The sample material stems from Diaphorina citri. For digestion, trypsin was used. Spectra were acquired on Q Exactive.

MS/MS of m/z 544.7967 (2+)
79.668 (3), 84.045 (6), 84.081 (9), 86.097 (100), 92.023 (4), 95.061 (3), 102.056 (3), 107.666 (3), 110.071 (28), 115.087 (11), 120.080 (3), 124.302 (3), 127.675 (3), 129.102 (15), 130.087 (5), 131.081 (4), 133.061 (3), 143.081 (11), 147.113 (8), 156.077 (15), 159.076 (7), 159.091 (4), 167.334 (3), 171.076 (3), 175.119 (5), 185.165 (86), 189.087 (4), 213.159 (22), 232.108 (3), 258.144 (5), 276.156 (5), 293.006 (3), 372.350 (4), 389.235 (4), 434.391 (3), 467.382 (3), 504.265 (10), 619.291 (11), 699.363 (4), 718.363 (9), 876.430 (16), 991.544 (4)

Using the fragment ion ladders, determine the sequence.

Precursor record: m/z 544.7967 | charge 2+ | neutral mass 1087.579 Da.

y series, C-terminal residue first, counted from water plus a proton (19.018):
y1 147.113: +128.095 = K
y2 276.156: +129.043 = E
y3 389.235: +113.079 = L/I
y4 504.265: +115.030 = D
y5 619.291: +115.026 = perhaps D
y6 718.363: +99.072 = V
y8 876.430: +158.067 = a gap (could be A + S, or G + T, in either order)
Taking the last y ion from MH+ leaves 212.16 = a gap (could be L/I + V, in either order)

What the steps support is <212.16><158.067>V<115.026>DLEK; they leave the rest open. L stands for leucine or isoleucine, which have the same mass.

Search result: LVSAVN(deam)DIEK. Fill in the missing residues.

The gap of 212.16 is LV, calculated 212.152.
The gap of 158.067 is SA, calculated 158.069.
The gap of 115.026 is N(deam), calculated 115.027.
Whole peptide: calculated 1087.576 Da, measured 1087.579.

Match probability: 0.99
What each peak is:
- imm. E-H2O, 84.045
- imm. K-NH3, 84.081
- imm. L/I, 86.097
- imm. E, 102.056
- y1-H2O, 129.102
- y1-NH3, 130.087
- internal SA-CO, 131.081
- y1, 147.113
- internal SA, 159.076
- a2, 185.165
- b2, 213.159
- y2-H2O, 258.144
- y2, 276.156
- y3, 389.235
- y4, 504.265
- y5, 619.291
- y6, 718.363
- y8, 876.430